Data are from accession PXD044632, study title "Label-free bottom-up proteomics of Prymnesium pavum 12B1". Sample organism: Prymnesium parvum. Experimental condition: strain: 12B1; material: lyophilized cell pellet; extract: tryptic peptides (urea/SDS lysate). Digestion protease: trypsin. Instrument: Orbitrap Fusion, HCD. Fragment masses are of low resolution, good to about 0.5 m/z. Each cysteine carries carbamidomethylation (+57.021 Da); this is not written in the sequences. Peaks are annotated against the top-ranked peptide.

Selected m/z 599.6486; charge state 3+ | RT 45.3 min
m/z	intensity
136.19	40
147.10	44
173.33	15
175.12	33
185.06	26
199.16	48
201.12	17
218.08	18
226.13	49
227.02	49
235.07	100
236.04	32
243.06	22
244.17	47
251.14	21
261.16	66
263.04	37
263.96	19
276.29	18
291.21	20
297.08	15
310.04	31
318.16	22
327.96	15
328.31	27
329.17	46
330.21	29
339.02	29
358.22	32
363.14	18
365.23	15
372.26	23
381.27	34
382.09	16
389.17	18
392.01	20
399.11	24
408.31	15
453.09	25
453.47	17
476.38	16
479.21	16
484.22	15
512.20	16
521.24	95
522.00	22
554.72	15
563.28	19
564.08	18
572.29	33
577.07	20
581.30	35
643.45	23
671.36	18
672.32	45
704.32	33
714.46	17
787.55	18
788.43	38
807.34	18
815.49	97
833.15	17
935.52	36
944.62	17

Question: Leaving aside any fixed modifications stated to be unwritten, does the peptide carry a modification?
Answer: Yes, the peptide carries acetylation on the N-terminus.

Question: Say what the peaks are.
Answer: y3 = 329.17; b5 = 581.30; y1 = 175.12; b3 = 328.31; b5(2+) = 291.21; y5 = 563.28; y10(2+) = 512.20; b4 = 484.22

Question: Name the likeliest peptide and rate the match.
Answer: (ac)-STPRPPPVSTTAPHGPR
Certainty: 99%
Other candidates: none

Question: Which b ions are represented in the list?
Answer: b3, b4 and b5.